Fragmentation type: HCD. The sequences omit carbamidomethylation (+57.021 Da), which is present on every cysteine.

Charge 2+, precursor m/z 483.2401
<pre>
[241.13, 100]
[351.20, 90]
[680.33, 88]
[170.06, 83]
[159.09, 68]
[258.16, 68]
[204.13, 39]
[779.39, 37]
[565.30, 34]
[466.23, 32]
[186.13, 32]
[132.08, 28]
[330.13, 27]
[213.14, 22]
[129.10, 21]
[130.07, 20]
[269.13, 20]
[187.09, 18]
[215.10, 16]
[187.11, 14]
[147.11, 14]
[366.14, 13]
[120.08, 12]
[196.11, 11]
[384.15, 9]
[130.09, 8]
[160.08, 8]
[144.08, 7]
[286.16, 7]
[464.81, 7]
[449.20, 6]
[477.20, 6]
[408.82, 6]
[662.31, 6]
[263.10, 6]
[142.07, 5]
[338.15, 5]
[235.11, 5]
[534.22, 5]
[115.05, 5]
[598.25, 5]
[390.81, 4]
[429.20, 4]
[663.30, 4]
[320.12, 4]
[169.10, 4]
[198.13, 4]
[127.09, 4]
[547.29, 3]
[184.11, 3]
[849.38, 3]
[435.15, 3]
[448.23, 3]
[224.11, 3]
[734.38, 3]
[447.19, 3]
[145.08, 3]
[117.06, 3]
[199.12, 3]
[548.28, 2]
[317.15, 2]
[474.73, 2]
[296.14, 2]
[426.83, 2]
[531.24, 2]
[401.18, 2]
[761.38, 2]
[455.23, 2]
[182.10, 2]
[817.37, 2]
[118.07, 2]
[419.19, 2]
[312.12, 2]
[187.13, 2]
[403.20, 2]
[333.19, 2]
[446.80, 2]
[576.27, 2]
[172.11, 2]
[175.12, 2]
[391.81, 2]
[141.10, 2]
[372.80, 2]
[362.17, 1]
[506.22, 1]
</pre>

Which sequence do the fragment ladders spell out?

Since the precursor at m/z 483.2401 has charge 2+, its neutral mass is 964.466 Da.

For the y series, read from the C-terminus and start from water plus a proton (19.018):
y1 147.11: +128.09 = K
y2 204.13: +57.02 = G
y3 351.20: +147.07 = F
y4 466.23: +115.03 = D
y5 565.30: +99.07 = V
y6 680.33: +115.03 = D
y7 779.39: +99.06 = V
The gap from the last y ion to the whole peptide (MH+) is 186.08, which corresponds to W

The b series is read from the N-terminus and starts from a proton (1.007):
b2 286.16: +285.15 = perhaps E + R, or V + W (order unknown)
b3 401.18: +115.02 = D

We match the spectrum to WVDVDFGK, calculated mass 964.465 Da.

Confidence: 0.99
Fragment matches: 120.08 (imm. F); 129.10 (y1-H2O); 130.09 (y1-NH3); 147.11 (y1); 159.09 (imm. W); 187.11 (y2-NH3); 204.13 (y2); 215.10 (int VD); 235.11 (int DF-CO); 258.16 (a2); 263.10 (int DF); 286.16 (b2); 320.12 (int DFG); 330.13 (int DVD); 333.19 (y3-H2O); 351.20 (y3); 362.17 (int VDF); 401.18 (b3); 419.19 (int VDFG); 429.20 (int VDVD); 449.20 (y4-NH3); 466.23 (y4); 474.73 (precursor-NH3++); 477.20 (int DVDF); 547.29 (y5-H2O); 548.28 (y5-NH3); 565.30 (y5); 662.31 (y6-H2O); 663.30 (y6-NH3); 680.33 (y6); 761.38 (y7-H2O); 779.39 (y7)